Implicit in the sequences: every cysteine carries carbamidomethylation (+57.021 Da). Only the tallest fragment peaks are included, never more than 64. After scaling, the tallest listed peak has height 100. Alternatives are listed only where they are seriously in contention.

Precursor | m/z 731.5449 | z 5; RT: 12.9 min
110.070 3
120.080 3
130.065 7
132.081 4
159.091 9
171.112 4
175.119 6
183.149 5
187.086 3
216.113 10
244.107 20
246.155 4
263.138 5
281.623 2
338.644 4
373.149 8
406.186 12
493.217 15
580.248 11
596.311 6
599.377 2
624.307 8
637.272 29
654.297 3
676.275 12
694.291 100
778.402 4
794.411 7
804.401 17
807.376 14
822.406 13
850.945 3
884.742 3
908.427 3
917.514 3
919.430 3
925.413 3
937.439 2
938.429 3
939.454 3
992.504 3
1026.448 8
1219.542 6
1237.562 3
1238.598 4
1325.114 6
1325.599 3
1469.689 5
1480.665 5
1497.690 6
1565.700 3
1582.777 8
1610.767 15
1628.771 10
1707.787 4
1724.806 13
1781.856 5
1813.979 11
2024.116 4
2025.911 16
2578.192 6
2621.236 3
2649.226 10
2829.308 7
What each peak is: 110.07 -> imm H, 120.08 -> imm F, 159.09 -> imm W, 171.11 -> internal IG, 175.12 -> y1, 216.11 -> a2, 244.11 -> b2, 246.16 -> y2, 281.62 -> y5-H2O 2+, 338.64 -> y7-H2O 2+, 373.15 -> b3, 406.19 -> y3, 493.22 -> y4, 580.25 -> y5, 624.31 -> internal PDRPSA, 637.27 -> y6, 676.28 -> y7-H2O, 694.29 -> y7, 807.38 -> y8, 908.43 -> y9, 1026.45 -> b8, 1219.54 -> b10-NH3, 1237.56 -> b20-NH3 2+, 1325.11 -> b22 2+, 1469.69 -> a12, 1480.67 -> b12-NH3, 1497.69 -> b12, 1582.78 -> a13, 1610.77 -> b13, 1628.77 -> y16, 1707.79 -> b14-NH3, 1724.81 -> b14, 2025.91 -> b16, 2578.19 -> b21, 2621.24 -> a22, 2649.23 -> b22, 2829.31 -> b24-H2O
Hits: {"GWEWSDHKPLNFLNWDPDRPSAPTIGGSSCAR": "99%"}
Mods: only the fixed ones
Formula: C162H233N47O49S
Calculated mass: 3652.6906 Da
Mass error: -0.7 ppm
Matched intensity: 76%
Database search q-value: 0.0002
Observed mass: 3652.688 Da
Order taken from the database: G1-W2, W4-K8, P9-F12, W15-D16, P17-S21

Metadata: Experimental condition: material: cells. Peptides were generated by digestion with trypsin. Instrument of acquisition: Orbitrap Fusion Lumos.